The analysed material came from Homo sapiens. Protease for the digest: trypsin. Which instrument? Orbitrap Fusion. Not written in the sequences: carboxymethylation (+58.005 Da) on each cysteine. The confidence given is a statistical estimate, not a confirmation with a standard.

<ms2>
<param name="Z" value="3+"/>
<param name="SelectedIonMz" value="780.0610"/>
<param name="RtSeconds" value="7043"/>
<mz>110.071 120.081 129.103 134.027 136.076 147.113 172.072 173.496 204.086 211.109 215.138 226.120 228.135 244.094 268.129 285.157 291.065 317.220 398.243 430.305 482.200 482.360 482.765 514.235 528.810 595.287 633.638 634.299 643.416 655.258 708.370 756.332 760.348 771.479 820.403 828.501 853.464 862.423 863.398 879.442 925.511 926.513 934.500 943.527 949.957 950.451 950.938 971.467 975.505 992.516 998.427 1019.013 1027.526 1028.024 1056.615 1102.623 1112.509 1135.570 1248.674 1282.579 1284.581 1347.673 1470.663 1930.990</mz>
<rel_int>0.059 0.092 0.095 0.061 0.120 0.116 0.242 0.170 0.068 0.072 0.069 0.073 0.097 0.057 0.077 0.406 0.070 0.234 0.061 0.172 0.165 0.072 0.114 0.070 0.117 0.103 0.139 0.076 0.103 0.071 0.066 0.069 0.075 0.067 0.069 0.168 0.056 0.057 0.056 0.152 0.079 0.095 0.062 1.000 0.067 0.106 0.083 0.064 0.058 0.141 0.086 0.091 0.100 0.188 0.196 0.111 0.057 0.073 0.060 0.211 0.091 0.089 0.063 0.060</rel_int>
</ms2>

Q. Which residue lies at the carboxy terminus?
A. Lysine, written K.

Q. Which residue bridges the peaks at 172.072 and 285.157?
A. Gap of 113.085 observed, consistent with residue mass 113.084 for leucine or isoleucine (L/I).

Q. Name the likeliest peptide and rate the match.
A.
#1 NGLLTEHNICEIN[+0.9840]GQNVIGLK - very strong, 99%

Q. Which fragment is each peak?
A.
110.071	immonium H
129.103	y1-H2O+
147.113	y1+
172.072	b2+
228.135	NI internal
268.129	b3-NH3+
285.157	b3+
291.065	CE internal
317.220	y3+
398.243	b4+
430.305	y4+
482.200	TEHN internal
528.810	y10++
643.416	y6+
771.479	y7+
828.501	y8+
862.423	b8-NH3+
879.442	b8+
926.513	y9-NH3+
943.527	y9+
975.505	b9-NH3+
992.516	b9+
1019.013	y18-NH3++
1027.526	y18++
1028.024	y18++ isotope
1056.615	y10+
1282.579	b11+

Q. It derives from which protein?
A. Syntenin-1 (SDCBP, O00560), residues 230 to 250.